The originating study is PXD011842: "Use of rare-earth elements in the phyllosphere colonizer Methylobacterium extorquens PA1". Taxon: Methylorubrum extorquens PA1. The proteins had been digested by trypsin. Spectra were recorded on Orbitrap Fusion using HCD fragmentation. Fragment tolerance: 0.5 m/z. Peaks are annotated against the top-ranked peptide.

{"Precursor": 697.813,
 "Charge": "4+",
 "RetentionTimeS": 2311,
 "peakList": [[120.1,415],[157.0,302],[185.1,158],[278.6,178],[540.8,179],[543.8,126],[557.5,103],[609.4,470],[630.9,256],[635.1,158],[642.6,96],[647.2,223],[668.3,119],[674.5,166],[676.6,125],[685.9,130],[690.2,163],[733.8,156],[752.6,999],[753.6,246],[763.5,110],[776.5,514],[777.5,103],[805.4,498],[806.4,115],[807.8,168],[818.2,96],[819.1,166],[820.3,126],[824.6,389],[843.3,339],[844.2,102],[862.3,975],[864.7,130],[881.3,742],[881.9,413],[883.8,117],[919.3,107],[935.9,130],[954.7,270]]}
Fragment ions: none made
Top candidate: unknown
Precursor neutral mass: 2787.223 Da